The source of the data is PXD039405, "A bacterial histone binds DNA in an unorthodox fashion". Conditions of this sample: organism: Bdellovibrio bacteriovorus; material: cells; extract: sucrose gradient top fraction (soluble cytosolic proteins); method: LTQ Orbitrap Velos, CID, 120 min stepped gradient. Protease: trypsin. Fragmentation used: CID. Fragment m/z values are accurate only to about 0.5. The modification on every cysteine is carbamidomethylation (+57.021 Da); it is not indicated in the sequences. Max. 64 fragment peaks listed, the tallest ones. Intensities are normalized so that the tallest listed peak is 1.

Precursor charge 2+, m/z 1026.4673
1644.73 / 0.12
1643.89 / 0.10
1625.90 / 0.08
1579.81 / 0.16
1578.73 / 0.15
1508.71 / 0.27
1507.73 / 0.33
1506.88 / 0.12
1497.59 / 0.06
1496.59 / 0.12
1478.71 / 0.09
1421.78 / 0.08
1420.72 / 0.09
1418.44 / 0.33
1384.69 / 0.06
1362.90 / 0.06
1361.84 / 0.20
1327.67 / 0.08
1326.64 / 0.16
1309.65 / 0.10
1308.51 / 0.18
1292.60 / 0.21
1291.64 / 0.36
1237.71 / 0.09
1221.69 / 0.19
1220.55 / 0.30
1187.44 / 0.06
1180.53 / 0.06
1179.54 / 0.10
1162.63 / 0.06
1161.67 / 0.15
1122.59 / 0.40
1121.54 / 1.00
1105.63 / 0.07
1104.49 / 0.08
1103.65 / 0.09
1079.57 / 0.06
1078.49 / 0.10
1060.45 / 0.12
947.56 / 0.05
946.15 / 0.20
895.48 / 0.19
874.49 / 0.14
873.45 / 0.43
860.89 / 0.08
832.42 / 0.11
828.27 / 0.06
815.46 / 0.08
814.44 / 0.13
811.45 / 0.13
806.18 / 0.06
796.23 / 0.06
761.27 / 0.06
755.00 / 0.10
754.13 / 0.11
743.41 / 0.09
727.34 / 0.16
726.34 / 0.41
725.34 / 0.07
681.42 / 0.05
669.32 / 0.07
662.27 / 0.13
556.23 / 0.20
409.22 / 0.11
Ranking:
1. DDGSVASEAVFTFGLFDM[Oxidation]K, probability 0.99
Mods: oxidation on M18; Precursor mass error: +0.3 ppm; Explained intensity: 71%; Protein: Thioesterase (B9G79_03845, A0A1Z3N5K9); Protein positions: 98-116; Precursor neutral mass: 2050.920 Da; Stretches of unproven order: D1-V5, D17-K19
Peaks accounted for: 1121.54 y9, 873.45 y7, 726.34 y6, 1122.59 y9 13C, 1291.64 y11, 1507.73 y13, 1220.55 y10, 1508.71 y13 13C, 1292.60 y11 13C, 556.23 y4, 1221.69 y10 13C, 1308.51 b13-H2O, 1579.81 y14 13C, 727.34 y6 13C, 1326.64 b13, 1578.73 y14, 874.49 y7 13C, 1060.45 b11-H2O, 1496.59 b15, 1644.73 b16 13C, 409.22 y3, 832.42 b9, 1309.65 b13-H2O 13C, 1643.89 b16, 1179.54 b12, 1078.49 b11, 1420.72 y12, 743.41 b8-H2O, 1478.71 b15-H2O, 1327.67 b13 13C, 1625.90 b16-H2O, 1421.78 y12 13C, 669.32 y5, 1497.59 b15 13C, 1079.57 b11 13C, 1180.53 b12 13C, 761.27 b8